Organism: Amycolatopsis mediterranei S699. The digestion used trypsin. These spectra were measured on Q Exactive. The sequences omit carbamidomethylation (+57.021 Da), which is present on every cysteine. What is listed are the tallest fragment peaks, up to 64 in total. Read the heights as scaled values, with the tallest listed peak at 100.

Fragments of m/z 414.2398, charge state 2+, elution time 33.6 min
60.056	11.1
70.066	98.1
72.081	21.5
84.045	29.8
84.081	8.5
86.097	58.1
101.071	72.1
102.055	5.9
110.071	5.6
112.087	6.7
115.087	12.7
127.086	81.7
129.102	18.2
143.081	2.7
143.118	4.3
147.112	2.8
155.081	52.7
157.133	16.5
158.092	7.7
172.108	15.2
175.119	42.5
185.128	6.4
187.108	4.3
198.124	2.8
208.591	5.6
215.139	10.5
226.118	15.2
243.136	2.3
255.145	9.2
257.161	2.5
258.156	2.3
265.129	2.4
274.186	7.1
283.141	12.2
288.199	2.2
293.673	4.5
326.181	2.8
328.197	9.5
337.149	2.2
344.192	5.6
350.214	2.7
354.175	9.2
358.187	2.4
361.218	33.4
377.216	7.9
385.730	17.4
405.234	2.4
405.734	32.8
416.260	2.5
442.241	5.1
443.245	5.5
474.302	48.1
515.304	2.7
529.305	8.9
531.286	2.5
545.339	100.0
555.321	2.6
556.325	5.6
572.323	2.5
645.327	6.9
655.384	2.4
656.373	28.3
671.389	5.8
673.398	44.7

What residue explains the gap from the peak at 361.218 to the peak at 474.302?
Observed 113.084, residue mass 113.084, matched to leucine or isoleucine (L/I).

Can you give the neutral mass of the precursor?
The expression (m/z − 1.00728) × 2 evaluates to 826.465 Da.

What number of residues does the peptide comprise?
It contains 8 residues.

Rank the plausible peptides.
GPQALSVR
Reliability: 99%
Lower-ranked matches: none close

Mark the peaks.
545.34 -> y5, 70.07 -> P immonium, 127.09 -> a2, 101.07 -> Q immonium, 86.10 -> L/I immonium, 155.08 -> b2, 474.30 -> y4, 673.40 -> y6, 175.12 -> y1, 361.22 -> y3, 84.05 -> Q-NH3 immonium, 656.37 -> y6-NH3, 72.08 -> V immonium, 385.73 -> y7 2+, 157.13 -> internal AL-CO, 226.12 -> internal PQ, 283.14 -> b3, 328.20 -> y6-H2O 2+, 354.18 -> b4, 255.15 -> a3, 377.22 -> y7-NH3 2+, 158.09 -> y1-NH3, 274.19 -> y2, 112.09 -> R-NH3 immonium, 185.13 -> internal AL, 344.19 -> y3-NH3, 187.11 -> internal SV, 198.12 -> internal PQ-CO, 326.18 -> a4, 257.16 -> y2-NH3, 265.13 -> b3-H2O, 405.23 -> precursor-H2O 2+, 655.38 -> y6-H2O, 337.15 -> b4-NH3